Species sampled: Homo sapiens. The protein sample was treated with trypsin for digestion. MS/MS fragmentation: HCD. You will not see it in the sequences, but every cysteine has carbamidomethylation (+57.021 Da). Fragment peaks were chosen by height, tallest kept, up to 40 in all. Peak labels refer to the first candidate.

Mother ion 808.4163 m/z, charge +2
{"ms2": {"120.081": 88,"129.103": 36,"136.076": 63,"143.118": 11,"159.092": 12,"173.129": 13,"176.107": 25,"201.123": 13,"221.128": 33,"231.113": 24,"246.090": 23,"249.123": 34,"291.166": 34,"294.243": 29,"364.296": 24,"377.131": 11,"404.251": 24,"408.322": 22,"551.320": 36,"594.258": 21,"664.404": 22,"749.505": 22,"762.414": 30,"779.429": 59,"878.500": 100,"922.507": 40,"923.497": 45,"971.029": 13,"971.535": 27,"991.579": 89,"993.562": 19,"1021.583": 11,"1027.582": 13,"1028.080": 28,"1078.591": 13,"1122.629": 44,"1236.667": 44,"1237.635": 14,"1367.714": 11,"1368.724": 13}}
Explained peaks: 291.166 (y3 +GSK) | 404.251 (y4 +L) | 551.320 (y5 +F) | 664.404 (y6 +I) | 779.429 (y7 +D) | 878.500 (y8 +V) | 991.579 (y9 +L) | 1122.629 (y10 +M) | 1236.667 (y11 +N) | 1367.714 (y12 +M) | 249.123 (b2 +FT) | 129.103 (y1-H2O) | 231.113 (b2-H2O) | 221.128 (a2) | 246.090 (internal-MN) | 377.131 (internal-MNM) | 120.081 (imm. F) | 1368.724 (y12 isotope)
Top candidate: FTMNMLVDIFLGSK
Assignment confidence: 0.99
Modified residues: none; Elemental formula: C74H118N16O20S2; Calculated mass: 1614.8150 Da; Mass error: +1.9 ppm; Bonds covered: 10 of 13; Protein: RecQ-like DNA helicase BLM (BLM, P54132); Residues: 1109-1122; Protein's organism: Homo sapiens; Neutral mass: 1614.818 Da; Stretches of unproven order: F1-T2, G12-K14